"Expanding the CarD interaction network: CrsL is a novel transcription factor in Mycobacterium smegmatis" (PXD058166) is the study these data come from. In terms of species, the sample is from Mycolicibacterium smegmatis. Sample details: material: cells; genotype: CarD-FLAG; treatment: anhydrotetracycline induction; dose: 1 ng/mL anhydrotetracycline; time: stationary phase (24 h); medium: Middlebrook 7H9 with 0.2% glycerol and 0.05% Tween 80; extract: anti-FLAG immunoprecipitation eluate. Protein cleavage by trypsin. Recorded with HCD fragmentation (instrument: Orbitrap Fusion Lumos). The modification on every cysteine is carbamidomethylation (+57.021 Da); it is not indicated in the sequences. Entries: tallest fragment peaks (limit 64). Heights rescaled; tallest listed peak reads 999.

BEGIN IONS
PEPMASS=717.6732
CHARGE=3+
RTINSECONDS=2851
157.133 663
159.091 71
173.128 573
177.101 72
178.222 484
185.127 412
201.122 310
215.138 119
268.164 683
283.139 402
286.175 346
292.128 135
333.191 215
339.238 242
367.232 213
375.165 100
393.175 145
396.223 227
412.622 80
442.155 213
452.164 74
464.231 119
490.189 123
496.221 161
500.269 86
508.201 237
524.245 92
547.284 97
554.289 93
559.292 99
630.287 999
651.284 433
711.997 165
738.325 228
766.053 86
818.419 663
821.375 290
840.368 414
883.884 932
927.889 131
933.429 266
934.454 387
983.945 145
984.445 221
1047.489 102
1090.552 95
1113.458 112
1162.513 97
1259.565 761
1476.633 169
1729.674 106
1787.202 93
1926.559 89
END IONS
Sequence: ALTVSGFTDPDNDPEKMWK, probability 99%
Chemical formula: C95H143N23O32S
Theoretical neutral mass: 2149.9990 Da
Mass error: -0.6 ppm
Explained intensity: 65%
Backbone bonds with an ion: 11 of 18
From protein: Trehalose monomycolate exporter MmpL3 (mmpL3, A0QP27)
Position in protein: 481-499
Protein's organism: Mycolicibacterium smegmatis
Residues whose order the peaks leave open: A1-L2, G6-F7, T8-D9, N12-D13, P14-K16, W18-K19
Marked peaks: 333.191 [y2], 464.231 [y3], 818.419 [y6], 1047.489 [y8], 524.245 [y8 2+], 1162.513 [y9], 1259.565 [y10], 630.287 [y10 2+], 738.325 [y12 2+], 840.368 [y14 2+], 883.884 [y15 2+], 983.945 [y17 2+], 185.127 [b2], 286.175 [b3], 268.164 [b3-H2O], 367.232 [b4-H2O], 157.133 [a2], 711.997 [precursor-NH3 3+], 173.128 [int. TV-CO], 201.122 [int. TV], 215.138 [int. LT], 292.128 [int. SGF], 393.175 [int. SGFT], 442.155 [int. DPDN], 159.091 [immonium W], 984.445 [y17 2+ isotope]